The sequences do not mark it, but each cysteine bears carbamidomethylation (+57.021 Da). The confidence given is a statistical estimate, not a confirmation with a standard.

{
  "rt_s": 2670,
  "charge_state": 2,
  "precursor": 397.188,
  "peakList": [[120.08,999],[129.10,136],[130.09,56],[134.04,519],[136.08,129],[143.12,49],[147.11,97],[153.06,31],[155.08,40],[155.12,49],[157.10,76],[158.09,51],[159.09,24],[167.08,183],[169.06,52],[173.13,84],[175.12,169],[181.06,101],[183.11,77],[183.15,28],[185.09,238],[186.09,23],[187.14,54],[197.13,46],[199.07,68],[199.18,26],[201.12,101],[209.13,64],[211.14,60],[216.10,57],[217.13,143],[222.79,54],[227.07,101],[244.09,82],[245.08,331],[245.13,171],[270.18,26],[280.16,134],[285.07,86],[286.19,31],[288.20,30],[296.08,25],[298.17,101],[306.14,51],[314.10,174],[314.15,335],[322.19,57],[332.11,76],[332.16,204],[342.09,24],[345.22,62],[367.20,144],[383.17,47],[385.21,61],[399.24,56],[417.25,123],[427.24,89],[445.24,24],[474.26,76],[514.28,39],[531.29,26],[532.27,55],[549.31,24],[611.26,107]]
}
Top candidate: FPSISQD, 70%; or FPSLSQD, 20%
Leucine and isoleucine cannot be told apart here.
Observed mass: 792.361 Da
Peak identities for the leading candidate: y1 (134.04), b2 (245.13), b3 (332.16), b4 (445.24), b5 (532.27), y2-18 (244.09), y2-17 (245.08), y3-17 (332.11), b3-18 (314.15), a2 (217.13), a4 (417.25), PS-28 internal (157.10), PS-18 internal (167.08), SI-28 internal (173.13), SI-18 internal (183.11), PS internal (185.09), SI internal (201.12), SQ internal (216.10), PSI-18 internal (280.16), PSI internal (298.17), PSIS internal (385.21), F immonium (120.08)

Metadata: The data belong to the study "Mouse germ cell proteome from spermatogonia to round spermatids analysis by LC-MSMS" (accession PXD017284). Species sampled: Mus musculus. Conditions of this sample: material: male germ cells; fraction: fraction 1. The enzyme used for digestion was trypsin. Precursors were fragmented using HCD; instrument: Q Exactive HF.